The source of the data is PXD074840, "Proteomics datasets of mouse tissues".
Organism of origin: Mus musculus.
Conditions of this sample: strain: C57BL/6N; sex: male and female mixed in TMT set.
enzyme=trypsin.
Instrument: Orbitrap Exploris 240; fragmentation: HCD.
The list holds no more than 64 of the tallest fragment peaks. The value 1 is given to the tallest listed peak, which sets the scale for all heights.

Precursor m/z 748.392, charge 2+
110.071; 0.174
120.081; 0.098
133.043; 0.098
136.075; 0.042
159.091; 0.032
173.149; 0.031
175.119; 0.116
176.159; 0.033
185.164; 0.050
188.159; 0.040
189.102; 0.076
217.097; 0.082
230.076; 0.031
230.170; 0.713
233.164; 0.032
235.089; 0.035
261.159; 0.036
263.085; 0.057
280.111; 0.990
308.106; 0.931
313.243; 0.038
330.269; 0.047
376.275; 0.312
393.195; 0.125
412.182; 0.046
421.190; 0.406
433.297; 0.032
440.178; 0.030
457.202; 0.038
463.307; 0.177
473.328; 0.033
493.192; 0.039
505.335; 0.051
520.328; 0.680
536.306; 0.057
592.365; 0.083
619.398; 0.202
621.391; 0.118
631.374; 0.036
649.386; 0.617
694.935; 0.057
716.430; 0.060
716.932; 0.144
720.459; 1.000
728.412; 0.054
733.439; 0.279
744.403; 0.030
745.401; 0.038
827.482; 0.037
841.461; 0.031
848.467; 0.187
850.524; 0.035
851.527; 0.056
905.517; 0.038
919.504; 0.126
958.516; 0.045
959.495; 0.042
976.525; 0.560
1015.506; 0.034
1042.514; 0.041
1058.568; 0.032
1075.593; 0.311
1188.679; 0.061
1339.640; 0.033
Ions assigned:
a2: 280.111
b2: 308.106
cleaved tag: 230.170
y3: 520.328
y8: 976.525
b3: 421.190
y1: 376.275
y9: 1075.593
y5: 733.439
y4: 619.398
y6: 848.467
y2: 463.307
y7: 919.504
a3: 393.195
imm. F: 120.081
a1: 133.043
y10: 1188.679
y8-H2O: 958.516
y8-NH3: 959.495
int(FI): 261.159
y9-NH3: 1058.568
int(FI-CO): 233.164
int(DN): 230.076
Putative peptide: C(cam)FIVGADNVGSK(tmt), probability 99%
PTMs: carbamidomethylation on C1 and a TMT 6/10/11-plex tag on K12
Elemental formula: C62[13C]4H107N16[15N]O20S
Matched intensity: 63%
Bonds covered: 10 of 11
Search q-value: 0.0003
Taxon: Mus musculus
Measured neutral mass: 1494.769 Da
Order not shown by the fragments: C1-F2